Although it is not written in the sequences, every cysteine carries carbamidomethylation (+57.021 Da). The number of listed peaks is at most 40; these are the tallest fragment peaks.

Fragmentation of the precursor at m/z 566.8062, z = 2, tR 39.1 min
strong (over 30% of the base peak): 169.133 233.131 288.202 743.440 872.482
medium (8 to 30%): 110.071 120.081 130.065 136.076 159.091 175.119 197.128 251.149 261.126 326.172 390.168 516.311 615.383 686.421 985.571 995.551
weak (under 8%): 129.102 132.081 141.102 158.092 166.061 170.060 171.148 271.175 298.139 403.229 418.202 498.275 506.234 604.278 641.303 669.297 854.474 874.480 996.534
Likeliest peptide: M(ox)LADAQRRR
Match confidence: 0.99
Modified residues: oxidation on M1; Monoisotopic mass: 1131.5931 Da; Error: +4.2 ppm; Matched intensity: 33%; Bonds covered: 5 of 8; Neutral mass: 1131.598 Da; Stretches of unproven order: A3-D4, Q6-R8
Marked peaks: a2+ 233.131, y7+ 872.482, b2+ 261.126, y1+ 175.119, b2-CH4SO+ 197.128, y4+ 615.383, y5+ 686.421, y8+ 985.571, y7-H2O+ 854.474, y1-NH3+ 158.092

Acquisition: Proteins were subjected to digestion with trypsin. Mass spectrometer Q Exactive, fragmentation HCD.